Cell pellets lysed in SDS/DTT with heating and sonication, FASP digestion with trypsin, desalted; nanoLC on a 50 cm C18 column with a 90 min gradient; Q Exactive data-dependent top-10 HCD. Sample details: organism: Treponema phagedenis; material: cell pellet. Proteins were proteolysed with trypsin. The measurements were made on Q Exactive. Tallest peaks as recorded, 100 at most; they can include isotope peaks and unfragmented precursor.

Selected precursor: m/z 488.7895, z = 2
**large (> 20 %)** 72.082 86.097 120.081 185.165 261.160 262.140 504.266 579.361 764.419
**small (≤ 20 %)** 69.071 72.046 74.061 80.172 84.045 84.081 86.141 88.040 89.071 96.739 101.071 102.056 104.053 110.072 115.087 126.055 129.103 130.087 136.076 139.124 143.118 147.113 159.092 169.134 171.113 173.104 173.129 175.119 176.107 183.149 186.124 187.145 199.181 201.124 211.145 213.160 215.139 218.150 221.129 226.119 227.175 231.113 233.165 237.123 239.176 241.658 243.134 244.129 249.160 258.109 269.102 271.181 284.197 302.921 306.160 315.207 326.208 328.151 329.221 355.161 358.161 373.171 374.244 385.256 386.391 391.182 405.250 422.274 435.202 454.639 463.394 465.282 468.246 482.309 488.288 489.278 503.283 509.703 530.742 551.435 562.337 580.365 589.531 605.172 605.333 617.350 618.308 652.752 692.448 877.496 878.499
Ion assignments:
ion	m/z
y1	147.11
y2	262.14
y3	391.18
y4	504.27
y5	617.35
y6	764.42
y7	877.50
b2	213.16
y1-H2O	129.10
y1-NH3	130.09
y2-H2O	244.13
y3-H2O	373.17
a2	185.17
int II-CO	199.18
int IE-CO	215.14
int II	227.18
int LF-CO	233.17
int IE	243.13
int LF	261.16
int IED	358.16
int LFI	374.24
int FIIE	503.28
immonium V	72.08
immonium E-H2O	84.05
immonium K-NH3	84.08
immonium L/I	86.10
immonium D	88.04
immonium E	102.06
immonium F	120.08
y7 M+1	878.50
Match: VLFIIEDK, probability 99%
Modifications: none
Precursor error: +0.4 ppm
Share of listed intensity explained: 72%
Backbone bonds with an ion: 7 of 7
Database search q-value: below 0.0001
Order not fixed by the main ion series: none